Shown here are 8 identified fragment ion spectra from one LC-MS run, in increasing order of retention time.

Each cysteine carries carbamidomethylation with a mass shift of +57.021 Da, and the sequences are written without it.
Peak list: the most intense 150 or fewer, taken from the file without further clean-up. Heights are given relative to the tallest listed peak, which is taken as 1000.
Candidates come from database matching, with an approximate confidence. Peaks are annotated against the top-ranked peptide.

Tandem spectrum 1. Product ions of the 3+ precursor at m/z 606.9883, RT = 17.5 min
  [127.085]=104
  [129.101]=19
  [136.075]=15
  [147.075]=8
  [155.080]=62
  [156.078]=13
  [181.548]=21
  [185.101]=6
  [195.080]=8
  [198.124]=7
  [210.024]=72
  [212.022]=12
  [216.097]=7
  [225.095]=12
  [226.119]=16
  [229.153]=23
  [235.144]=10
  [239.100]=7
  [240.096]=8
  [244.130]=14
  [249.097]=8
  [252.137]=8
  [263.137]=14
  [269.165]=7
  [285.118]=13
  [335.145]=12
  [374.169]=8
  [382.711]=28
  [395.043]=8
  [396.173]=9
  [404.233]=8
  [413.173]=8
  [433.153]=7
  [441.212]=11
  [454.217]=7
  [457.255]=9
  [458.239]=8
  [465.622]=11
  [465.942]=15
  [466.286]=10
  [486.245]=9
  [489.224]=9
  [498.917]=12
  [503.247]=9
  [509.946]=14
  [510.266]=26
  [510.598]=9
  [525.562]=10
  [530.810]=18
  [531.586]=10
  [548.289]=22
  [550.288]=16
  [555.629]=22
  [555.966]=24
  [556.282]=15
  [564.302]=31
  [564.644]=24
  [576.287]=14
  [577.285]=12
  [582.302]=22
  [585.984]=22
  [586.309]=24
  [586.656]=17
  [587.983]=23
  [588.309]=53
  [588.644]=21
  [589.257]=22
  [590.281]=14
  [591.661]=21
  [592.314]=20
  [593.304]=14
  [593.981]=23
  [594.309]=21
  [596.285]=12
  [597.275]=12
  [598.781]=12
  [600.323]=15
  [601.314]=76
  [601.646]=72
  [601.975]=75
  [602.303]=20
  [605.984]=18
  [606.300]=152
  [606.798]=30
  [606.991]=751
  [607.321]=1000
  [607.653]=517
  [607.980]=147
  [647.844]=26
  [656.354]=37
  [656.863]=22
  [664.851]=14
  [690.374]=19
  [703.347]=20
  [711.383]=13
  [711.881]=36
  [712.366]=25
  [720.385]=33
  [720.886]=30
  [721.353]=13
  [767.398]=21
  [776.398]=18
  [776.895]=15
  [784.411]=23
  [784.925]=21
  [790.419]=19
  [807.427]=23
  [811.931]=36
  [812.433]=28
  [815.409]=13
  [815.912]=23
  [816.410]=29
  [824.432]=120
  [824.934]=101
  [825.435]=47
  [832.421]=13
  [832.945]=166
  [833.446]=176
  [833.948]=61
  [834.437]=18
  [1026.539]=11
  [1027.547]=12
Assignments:
mz,ion
147.075,y1 +Q
244.130,y2 +P
457.255,y4 +GR
404.233,y7^2+ +PPR
530.810,y9^2+ +PR
656.354,y12^2+ +GGH
720.385,y13^2+ +Q
784.411,y14^2+ +Q
832.945,y15^2+ +P
555.629,y15^3+
587.983,y16^3+ +P
155.080,b2 +GP
252.137,b3 +P
226.119,y2-18
790.419,y7-17
647.844,y12-17^2+
711.881,y13-17^2+
824.432,y15-17^2+
127.085,a2
601.314,p-17^3+
606.991,p^3+
555.966,y15^3+ M+1
601.646,p-17^3+ M+1
607.321,p^3+ M+1
607.653,p^3+ M+2
720.886,y13^2+ M+1
824.934,y15-17^2+ M+1
825.435,y15-17^2+ M+2
833.446,y15^2+ M+1
833.948,y15^2+ M+2
Call: GPPQQGGHPRPPRGRPQ
Match probability: 99%
Other candidates: nothing close
Theoretical neutral mass: 1817.9510 Da | Cleavages seen: 10 of 16 | Species: Homo sapiens | Stretches of unproven order: G6-H8, P9-R10, P11-R13, G14-R15

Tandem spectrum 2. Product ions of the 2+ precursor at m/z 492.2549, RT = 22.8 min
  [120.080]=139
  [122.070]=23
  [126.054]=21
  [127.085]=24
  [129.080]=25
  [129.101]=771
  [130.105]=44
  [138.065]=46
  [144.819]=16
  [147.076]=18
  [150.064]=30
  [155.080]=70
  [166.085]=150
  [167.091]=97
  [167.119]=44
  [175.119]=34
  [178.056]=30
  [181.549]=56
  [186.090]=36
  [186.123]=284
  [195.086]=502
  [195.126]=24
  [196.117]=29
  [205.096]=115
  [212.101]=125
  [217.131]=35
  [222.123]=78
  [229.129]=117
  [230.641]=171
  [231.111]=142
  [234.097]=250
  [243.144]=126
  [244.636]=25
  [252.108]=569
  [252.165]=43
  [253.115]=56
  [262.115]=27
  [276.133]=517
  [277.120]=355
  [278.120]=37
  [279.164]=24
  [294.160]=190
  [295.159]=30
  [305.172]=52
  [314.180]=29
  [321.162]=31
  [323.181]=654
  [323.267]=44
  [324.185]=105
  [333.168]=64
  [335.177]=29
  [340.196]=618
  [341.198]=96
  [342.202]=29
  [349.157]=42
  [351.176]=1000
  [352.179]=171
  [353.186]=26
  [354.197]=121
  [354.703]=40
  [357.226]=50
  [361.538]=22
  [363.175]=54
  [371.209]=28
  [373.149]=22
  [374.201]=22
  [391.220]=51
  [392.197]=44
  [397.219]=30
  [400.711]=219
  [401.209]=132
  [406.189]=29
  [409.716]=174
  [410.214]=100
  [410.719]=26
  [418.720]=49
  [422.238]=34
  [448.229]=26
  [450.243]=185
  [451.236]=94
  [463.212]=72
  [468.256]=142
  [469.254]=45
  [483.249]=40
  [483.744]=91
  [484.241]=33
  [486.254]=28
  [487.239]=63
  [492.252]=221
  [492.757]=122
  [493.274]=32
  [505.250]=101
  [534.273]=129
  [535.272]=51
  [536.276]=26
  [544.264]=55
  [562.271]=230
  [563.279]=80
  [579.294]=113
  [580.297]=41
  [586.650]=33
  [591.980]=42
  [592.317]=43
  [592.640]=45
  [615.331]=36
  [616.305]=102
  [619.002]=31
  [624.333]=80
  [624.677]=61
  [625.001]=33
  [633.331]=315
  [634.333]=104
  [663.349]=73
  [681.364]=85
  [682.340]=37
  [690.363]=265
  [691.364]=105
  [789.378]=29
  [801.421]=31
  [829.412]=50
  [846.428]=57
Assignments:
mz,ion
166.085,y1 +F
422.238,y3 +KQ
633.331,y6 +PGG
195.086,b2 +HG
252.108,b3 +G
351.176,b4 +V
448.229,b5 +P
505.250,b6 +G
562.271,b7 +G
690.363,b8 +K
409.716,b9^2+ +Q
276.133,y2-18
277.120,y2-17
616.305,y6-17
829.412,y9-17
234.097,b3-18
333.168,b4-18
487.239,b6-18
544.264,b7-18
400.711,b9-18^2+
167.091,a2
323.181,a4
534.273,a7
483.249,p-18^2+
483.744,p-17^2+
492.252,p^2+
127.085,internal-PG-28
155.080,internal-PG
186.123,internal-GK
212.101,internal-PGG
243.144,internal-GGK
314.180,internal-GKQ
340.196,internal-PGGK
468.256,internal-PGGKQ
120.080,Imm-F
278.120,y2-17 M+1
324.185,a4 M+1
341.198,internal-PGGK M+1
342.202,internal-PGGK M+2
352.179,b4 M+1
401.209,b9-18^2+ M+1
410.214,b9^2+ M+1
410.719,b9^2+ M+2
484.241,p-17^2+ M+1
492.757,p^2+ M+1
535.272,a7 M+1
536.276,a7 M+2
563.279,b7 M+1
634.333,y6 M+1
691.364,b8 M+1
Call: HGGVPGGKQF
Match probability: 99%
Other candidates: nothing close
Theoretical neutral mass: 982.4985 Da | Cleavages seen: 8 of 9 | Species: Homo sapiens | Stretches of unproven order: H1-G2

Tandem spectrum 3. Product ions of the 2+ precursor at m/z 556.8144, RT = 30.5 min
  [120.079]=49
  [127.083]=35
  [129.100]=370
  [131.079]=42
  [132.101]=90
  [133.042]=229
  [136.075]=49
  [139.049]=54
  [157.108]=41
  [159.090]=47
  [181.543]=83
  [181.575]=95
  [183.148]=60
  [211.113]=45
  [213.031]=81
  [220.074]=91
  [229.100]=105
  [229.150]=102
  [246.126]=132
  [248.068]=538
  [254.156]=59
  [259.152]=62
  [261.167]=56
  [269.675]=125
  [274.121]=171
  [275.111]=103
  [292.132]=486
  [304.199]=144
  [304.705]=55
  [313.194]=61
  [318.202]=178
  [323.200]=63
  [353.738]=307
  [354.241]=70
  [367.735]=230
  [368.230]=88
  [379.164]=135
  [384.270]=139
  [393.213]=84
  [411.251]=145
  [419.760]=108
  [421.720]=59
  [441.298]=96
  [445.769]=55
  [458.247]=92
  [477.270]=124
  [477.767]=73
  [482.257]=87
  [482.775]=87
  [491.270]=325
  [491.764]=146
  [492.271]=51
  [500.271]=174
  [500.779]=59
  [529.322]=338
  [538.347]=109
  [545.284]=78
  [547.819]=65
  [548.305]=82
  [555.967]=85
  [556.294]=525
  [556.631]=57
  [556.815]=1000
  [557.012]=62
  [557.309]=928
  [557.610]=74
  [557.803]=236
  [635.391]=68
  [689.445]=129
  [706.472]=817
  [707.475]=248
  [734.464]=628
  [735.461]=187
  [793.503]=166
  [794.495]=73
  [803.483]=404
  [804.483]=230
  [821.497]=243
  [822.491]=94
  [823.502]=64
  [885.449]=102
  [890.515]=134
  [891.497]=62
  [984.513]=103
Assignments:
mz,ion
132.101,y1 +I
292.132,y2 +C
379.164,y3 +S
885.449,y8
984.513,y9 +V
384.270,b3 +KVR
441.298,b4 +G
538.347,b5 +P
269.675,b5^2+
635.391,b6 +P
318.202,b6^2+
734.464,b7 +V
367.735,b7^2+
821.497,b8 +S
411.251,b8^2+
491.270,b9^2+ +C
274.121,y2-18
803.483,b8-18
482.257,b9-18^2+
706.472,a7
793.503,a8
548.305,p-17^2+
556.815,p^2+
313.194,internal-VRG
133.042,Imm-C(cam)
707.475,a7 M+1
735.461,b7 M+1
804.483,b8-18 M+1
Call: KVRGPPVSCI
Match probability: 99%
Other candidates: nothing close
Theoretical neutral mass: 1111.6172 Da | Cleavages seen: 9 of 9 | Species: Homo sapiens | Stretches of unproven order: none

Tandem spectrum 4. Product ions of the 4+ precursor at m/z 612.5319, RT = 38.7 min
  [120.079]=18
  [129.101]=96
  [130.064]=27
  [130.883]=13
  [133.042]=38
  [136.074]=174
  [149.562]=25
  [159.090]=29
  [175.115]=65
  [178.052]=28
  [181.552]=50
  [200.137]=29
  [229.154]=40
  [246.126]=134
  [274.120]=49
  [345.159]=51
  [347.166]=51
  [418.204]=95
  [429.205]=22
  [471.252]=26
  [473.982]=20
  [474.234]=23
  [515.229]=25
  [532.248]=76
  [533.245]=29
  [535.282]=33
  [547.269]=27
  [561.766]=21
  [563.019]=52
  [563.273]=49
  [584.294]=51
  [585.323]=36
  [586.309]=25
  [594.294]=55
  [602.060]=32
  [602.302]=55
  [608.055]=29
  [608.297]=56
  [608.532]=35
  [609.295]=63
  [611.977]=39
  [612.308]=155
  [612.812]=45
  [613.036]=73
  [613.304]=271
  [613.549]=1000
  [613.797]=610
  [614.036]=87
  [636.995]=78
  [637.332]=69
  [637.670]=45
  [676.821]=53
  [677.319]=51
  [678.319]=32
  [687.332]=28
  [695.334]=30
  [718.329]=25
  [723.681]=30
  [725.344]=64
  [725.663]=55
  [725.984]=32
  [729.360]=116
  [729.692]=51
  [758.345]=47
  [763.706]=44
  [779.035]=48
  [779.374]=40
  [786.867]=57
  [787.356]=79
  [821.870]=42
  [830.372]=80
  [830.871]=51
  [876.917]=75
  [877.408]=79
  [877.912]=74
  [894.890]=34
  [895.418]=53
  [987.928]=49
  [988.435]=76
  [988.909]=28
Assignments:
mz,ion
347.166,y3 +GDR
418.204,y4 +A
532.248,y5 +N
676.821,y12^2+
758.345,y13^2+ +Y
786.867,y14^2+ +G
830.372,y15^2+ +S
894.890,y16^2+ +E
987.928,y17^2+ +W
725.344,y19^3+ +AK
274.120,b2 +CL
345.159,b3 +A
876.917,b15^2+
515.229,y5-17
821.870,y15-17^2+
429.205,b7-18^2+
133.042,a1
246.126,a2
136.074,Imm-Y
159.090,Imm-W
677.319,y12^2+ M+1
830.871,y15^2+ M+1
988.435,y17^2+ M+1
Call: CLAKWESGYNTRATNYNAGDR
Match probability: 99%
Other candidates: nothing close
Theoretical neutral mass: 2446.1084 Da | Cleavages seen: 12 of 20 | Species: Homo sapiens | Stretches of unproven order: C1-L2, N10-N15, G19-R21

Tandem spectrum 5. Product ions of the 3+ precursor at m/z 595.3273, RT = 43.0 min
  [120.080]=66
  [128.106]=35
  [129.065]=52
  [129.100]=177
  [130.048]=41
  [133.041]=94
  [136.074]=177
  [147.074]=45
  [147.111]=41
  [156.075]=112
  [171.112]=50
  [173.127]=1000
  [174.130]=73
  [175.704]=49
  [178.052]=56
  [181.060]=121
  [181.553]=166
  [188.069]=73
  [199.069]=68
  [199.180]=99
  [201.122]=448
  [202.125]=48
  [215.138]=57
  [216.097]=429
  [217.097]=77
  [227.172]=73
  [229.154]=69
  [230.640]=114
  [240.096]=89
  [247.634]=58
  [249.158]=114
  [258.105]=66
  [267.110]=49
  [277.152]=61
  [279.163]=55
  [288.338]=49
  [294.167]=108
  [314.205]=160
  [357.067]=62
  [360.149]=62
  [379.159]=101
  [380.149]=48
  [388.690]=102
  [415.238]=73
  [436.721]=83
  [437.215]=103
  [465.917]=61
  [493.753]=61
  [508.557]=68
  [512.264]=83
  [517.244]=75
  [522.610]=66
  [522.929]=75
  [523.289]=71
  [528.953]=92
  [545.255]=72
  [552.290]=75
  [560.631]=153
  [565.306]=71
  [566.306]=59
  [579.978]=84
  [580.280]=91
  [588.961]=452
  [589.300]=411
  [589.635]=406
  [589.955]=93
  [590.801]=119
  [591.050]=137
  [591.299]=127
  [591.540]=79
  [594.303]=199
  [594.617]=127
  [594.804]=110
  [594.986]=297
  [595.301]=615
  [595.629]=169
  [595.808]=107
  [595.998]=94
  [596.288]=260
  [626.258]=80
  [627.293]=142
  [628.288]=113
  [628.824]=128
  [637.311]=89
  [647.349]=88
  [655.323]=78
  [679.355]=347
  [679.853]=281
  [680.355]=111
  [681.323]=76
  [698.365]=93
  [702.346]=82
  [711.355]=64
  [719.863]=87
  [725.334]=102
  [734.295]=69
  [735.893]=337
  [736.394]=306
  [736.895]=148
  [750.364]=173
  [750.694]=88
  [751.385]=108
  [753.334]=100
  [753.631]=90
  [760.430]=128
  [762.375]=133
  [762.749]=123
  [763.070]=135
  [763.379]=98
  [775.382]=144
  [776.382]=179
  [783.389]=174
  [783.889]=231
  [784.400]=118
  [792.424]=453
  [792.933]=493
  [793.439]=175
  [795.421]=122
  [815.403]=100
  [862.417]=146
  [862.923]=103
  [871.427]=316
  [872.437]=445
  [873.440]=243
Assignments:
mz,ion
156.075,y1 +H
545.255,y5
815.403,y8 +AKA
628.824,y12^2+
679.355,y13^2+ +T
735.893,y14^2+ +L
792.424,y15^2+ +L
201.122,b2 +SI
314.205,b3 +L
647.349,y13-64^2+
760.430,y15-64^2+
173.127,a2
174.130,a2 M+1
202.125,b2 M+1
679.853,y13^2+ M+1
680.355,y13^2+ M+2
736.394,y14^2+ M+1
736.895,y14^2+ M+2
792.933,y15^2+ M+1
793.439,y15^2+ M+2
Call: SILLTEQALAKAGKGM[Oxidation]H
Match probability: 90%
Other candidates: nothing close
Theoretical neutral mass: 1782.9662 Da | Cleavages seen: 7 of 16 | Species: Homo sapiens | Stretches of unproven order: S1-I2, E6-L9, A10-A12, G13-M16

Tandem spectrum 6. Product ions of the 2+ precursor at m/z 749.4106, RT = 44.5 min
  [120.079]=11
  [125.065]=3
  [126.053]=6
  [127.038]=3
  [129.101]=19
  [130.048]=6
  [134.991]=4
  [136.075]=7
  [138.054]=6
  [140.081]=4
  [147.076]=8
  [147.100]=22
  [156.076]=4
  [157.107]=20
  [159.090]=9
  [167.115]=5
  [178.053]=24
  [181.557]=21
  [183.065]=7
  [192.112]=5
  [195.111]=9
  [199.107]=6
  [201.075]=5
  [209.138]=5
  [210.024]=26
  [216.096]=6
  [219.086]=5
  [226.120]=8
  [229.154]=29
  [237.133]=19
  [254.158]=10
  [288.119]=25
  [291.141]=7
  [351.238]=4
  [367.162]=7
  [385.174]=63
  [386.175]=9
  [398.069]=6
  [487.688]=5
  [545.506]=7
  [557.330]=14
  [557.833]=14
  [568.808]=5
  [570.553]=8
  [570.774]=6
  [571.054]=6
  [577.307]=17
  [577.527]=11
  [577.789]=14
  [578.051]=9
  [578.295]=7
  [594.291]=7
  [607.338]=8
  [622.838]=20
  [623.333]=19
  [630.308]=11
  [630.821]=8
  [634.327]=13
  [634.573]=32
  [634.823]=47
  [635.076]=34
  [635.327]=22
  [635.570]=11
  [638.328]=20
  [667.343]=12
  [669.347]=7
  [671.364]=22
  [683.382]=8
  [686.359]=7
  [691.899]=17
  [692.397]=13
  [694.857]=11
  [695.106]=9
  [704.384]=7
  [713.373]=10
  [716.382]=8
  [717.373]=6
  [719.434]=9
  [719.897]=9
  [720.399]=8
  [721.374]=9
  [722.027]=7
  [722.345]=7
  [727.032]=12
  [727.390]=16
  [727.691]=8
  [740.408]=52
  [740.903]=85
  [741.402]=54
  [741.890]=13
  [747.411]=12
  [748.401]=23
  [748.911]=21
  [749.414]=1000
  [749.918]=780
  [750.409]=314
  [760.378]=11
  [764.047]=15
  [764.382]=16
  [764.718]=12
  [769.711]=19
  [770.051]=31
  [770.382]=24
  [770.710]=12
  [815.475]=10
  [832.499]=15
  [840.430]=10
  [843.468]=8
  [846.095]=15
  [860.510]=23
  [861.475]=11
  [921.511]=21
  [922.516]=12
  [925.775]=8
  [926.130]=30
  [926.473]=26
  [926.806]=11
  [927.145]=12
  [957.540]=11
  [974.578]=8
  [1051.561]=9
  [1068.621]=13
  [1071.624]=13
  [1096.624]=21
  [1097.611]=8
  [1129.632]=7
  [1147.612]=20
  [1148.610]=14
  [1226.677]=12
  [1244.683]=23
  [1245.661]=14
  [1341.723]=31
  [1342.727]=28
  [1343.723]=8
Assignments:
mz,ion
288.119,y3 +PGD
385.174,y4 +P
638.328,y6 +PR
921.511,y9 +GLL
1147.612,y11 +PE
1244.683,y12 +P
622.838,y12^2+
1341.723,y13 +P
671.364,y13^2+
254.158,b2 +RP
577.307,b5 +PPE
634.327,b6 +G
747.411,b7 +L
860.510,b8 +L
957.540,b9 +P
557.330,b10^2+ +R
367.162,y4-18
1226.677,y12-18
237.133,b2-17
843.468,b8-17
1096.624,b10-17
832.499,a8
740.408,p-18^2+
740.903,p-17^2+
749.414,p^2+
386.175,y4 M+1
557.833,b10^2+ M+1
741.402,p-17^2+ M+1
749.918,p^2+ M+1
922.516,y9 M+1
1148.610,y11 M+1
1342.727,y13 M+1
1343.723,y13 M+2
Call: RPPPEGLLPRPPGD
Match probability: 99%
Other candidates: nothing close
Theoretical neutral mass: 1496.8100 Da | Cleavages seen: 10 of 13 | Species: Homo sapiens | Stretches of unproven order: P4-E5, P12-D14

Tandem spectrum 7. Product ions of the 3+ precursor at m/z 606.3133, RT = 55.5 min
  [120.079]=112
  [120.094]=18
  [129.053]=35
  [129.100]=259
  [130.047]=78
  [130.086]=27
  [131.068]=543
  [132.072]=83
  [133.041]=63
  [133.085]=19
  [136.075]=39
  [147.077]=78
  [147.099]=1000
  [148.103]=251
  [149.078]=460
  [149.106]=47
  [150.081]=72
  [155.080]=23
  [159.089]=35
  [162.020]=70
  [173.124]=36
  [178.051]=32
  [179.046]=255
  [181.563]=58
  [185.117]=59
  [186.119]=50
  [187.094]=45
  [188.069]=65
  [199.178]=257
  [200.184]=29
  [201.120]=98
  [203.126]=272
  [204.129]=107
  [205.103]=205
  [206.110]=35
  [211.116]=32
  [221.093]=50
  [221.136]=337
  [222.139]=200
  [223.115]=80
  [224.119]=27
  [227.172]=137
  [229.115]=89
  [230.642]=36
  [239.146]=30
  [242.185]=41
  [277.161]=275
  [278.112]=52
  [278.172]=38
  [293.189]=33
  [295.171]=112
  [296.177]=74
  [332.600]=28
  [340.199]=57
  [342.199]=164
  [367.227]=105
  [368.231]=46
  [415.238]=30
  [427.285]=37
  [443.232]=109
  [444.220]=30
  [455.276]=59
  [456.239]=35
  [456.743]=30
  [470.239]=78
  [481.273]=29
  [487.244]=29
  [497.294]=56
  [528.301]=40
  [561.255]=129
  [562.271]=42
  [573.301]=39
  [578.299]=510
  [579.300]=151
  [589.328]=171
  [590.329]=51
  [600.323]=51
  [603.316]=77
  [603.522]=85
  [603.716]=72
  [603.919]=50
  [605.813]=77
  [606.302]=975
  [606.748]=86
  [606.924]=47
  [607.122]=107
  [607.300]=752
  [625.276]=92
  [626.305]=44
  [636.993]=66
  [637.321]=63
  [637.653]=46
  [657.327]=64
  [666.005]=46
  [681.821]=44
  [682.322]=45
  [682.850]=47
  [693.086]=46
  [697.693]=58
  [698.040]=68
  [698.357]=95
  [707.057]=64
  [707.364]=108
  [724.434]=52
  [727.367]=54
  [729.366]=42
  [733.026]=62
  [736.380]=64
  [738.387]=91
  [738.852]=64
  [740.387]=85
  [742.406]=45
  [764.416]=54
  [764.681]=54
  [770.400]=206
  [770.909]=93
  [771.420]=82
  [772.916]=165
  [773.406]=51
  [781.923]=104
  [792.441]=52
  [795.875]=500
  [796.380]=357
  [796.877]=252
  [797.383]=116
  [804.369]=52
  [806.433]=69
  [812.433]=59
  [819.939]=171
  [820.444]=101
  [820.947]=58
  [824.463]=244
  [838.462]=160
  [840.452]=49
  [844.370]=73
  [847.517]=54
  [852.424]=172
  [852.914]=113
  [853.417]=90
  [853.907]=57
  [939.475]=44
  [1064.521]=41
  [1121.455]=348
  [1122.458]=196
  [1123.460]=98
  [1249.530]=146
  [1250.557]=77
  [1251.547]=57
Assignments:
mz,ion
179.046,y1 +C
278.112,y2 +V
804.369,y7
1121.455,y10 +GEM
1249.530,y11 +K
625.276,y11^2+
681.821,y12^2+ +I
795.875,y14^2+ +DI
852.424,y15^2+ +L
227.172,b2 +IL
342.199,b3 +D
455.276,b4 +I
770.400,b14^2+
819.939,b15^2+ +V
729.366,y13-18^2+
199.178,a2
427.285,a4
133.041,Imm-C(cam)
200.184,a2 M+1
682.322,y12^2+ M+1
796.380,y14^2+ M+1
796.877,y14^2+ M+2
797.383,y14^2+ M+3
820.444,b15^2+ M+1
820.947,b15^2+ M+2
1122.458,y10 M+1
1123.460,y10 M+2
Call: ILDIIKGEMSRPGEVC
Match probability: 99%
Other candidates: nothing close
Theoretical neutral mass: 1815.9223 Da | Cleavages seen: 9 of 15 | Species: Homo sapiens | Stretches of unproven order: G7-M9, S10-E14

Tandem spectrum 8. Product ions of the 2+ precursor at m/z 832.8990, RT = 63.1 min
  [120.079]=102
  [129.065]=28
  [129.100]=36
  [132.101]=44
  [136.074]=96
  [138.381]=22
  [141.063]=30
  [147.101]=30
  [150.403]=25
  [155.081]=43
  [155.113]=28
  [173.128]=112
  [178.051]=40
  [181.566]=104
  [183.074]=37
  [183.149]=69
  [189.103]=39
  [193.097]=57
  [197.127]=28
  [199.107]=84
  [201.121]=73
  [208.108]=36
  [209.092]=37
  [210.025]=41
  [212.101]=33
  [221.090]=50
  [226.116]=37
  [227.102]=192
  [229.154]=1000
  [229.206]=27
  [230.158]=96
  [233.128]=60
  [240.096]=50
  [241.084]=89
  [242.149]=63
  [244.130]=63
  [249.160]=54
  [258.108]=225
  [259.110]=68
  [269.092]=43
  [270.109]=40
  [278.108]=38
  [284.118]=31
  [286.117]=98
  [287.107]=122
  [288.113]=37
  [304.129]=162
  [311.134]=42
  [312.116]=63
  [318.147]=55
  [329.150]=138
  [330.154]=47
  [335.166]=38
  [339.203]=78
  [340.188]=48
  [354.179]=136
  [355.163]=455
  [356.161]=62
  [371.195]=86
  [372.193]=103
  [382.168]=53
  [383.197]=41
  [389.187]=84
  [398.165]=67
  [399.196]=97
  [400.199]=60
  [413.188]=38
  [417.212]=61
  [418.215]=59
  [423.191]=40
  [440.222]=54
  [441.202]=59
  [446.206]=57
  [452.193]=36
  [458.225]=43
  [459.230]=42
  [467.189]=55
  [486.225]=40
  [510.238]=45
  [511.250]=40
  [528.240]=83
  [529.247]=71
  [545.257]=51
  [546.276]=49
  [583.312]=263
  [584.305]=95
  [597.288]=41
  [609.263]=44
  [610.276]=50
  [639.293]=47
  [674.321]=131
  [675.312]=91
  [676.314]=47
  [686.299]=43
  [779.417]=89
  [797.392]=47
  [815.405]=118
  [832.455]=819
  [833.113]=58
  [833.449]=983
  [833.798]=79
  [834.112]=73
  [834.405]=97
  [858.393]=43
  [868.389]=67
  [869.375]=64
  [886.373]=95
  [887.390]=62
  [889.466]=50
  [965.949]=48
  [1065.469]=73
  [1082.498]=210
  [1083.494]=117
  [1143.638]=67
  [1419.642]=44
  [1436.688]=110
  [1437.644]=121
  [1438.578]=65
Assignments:
mz,ion
132.101,y1 +L
229.154,y2 +P
583.312,y5 +PEQ
779.417,y7 +PV
221.090,b2 +GY
278.108,b3 +G
886.373,b8
1082.498,b10 +PV
339.203,y3-18
340.188,y3-17
889.466,y8-18
1065.469,b10-17
1419.642,b13-17
193.097,a2
136.074,Imm-Y
230.158,y2 M+1
1083.494,b10 M+1
Call: GYGYGPYQPVPEQPL
Match probability: 90%
Other candidates: nothing close
Theoretical neutral mass: 1663.7882 Da | Cleavages seen: 6 of 14 | Species: Homo sapiens | Stretches of unproven order: G1-Y2, Y4-Q8, P9-V10, P11-Q13

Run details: The sample derives from Homo sapiens. Conditions of this sample: material: tear fluid; extract: endogenous peptides (10 kDa filtrate). Protease treatment was omitted before the peptides were measured. These are HCD spectra acquired on Orbitrap Eclipse.